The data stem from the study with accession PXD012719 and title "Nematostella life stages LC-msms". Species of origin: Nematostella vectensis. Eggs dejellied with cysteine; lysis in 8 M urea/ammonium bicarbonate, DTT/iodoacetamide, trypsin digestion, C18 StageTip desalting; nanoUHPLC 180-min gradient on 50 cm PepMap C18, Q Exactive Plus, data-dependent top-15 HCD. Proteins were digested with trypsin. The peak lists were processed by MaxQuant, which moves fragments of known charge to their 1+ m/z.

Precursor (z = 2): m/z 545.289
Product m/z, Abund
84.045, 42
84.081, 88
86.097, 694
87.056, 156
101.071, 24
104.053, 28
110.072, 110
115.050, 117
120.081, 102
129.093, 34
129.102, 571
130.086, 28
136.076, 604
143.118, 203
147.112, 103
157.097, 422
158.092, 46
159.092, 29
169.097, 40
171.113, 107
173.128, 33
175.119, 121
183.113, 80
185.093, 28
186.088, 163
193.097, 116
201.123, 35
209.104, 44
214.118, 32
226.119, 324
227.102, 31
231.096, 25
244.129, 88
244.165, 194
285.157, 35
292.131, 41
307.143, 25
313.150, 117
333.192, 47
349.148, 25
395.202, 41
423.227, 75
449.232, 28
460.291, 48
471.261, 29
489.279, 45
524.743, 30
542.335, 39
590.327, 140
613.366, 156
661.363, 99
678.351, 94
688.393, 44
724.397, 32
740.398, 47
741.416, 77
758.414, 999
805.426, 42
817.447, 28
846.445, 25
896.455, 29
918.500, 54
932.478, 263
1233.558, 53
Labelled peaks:
* 147.112 = y1 +K
* 244.165 = y2 +P
* 542.335 = y5 +ANL
* 613.366 = y6 +A
* 741.416 = y7 +Q
* 115.050 = b1 +[Carbamyl]-A
* 186.088 = b2 +A
* 349.148 = b3 +Y
* 129.102 = y1-H2O
* 130.086 = y1-NH3
* 724.397 = y7-NH3
* 87.056 = a1
* 158.092 = a2
* 84.045 = imm(Q-NH3)
* 84.081 = imm(K-NH3)
* 86.097 = imm(L/I)
* 101.071 = imm(Q)
* 136.076 = imm(Y)
Peptide: [Carbamyl]-AAYQAANLPK (85%)
Chemical formula: C48H76N14O15
Theoretical neutral mass: 1088.5615 Da
Explained intensity: 41%
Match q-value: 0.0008
Species: Nematostella vectensis
Measured neutral mass: 1088.563 Da